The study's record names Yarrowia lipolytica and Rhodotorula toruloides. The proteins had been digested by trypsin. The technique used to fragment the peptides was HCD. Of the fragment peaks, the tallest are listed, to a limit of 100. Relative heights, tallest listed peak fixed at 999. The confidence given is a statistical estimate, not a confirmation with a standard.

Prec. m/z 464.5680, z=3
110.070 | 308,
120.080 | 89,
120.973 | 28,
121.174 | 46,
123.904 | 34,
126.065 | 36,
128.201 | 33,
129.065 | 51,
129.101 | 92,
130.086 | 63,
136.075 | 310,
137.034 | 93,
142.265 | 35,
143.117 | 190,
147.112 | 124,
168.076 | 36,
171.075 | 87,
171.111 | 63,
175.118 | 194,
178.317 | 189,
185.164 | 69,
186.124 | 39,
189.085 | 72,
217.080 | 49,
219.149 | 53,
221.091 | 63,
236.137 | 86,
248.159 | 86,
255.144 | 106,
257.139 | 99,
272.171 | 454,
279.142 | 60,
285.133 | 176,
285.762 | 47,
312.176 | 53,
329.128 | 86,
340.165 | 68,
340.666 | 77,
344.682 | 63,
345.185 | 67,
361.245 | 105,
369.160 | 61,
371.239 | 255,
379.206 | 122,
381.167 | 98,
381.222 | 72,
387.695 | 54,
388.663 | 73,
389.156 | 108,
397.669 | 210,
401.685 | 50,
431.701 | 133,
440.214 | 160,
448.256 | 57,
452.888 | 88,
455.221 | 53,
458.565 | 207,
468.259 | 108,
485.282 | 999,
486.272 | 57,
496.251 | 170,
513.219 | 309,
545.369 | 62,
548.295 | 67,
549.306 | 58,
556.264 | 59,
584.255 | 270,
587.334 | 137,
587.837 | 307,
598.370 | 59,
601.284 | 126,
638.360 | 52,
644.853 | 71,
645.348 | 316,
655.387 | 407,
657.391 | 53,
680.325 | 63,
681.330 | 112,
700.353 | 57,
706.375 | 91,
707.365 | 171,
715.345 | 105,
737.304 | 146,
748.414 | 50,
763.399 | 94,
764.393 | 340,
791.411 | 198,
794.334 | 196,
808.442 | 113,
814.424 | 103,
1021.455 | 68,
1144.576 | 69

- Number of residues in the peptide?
  Number of residues: 12.

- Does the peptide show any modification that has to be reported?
  Reportable modification: yes; oxidation on H6.

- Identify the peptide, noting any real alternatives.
  HFNNAH(+15.99)GINVPR, fairly confident

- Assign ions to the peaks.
  110.070,immonium H
120.080,immonium F
143.117,internal GI-CO
171.111,internal GI
175.118,y1
186.124,y3++
255.144,y2-NH3
257.139,a2
272.171,y2
285.133,b2
369.160,b6++
371.239,y3
381.167,b3-H2O
388.663,b7-H2O++
389.156,b7-NH3++
397.669,b7++
458.565,p-H2O+++
468.259,y4-NH3
485.282,y4
513.219,b4
556.264,a5
584.255,b5
598.370,y5
638.360,y6-NH3
655.387,y6
737.304,b6
791.411,y7-NH3
794.334,b7
808.442,y7
1021.455,b9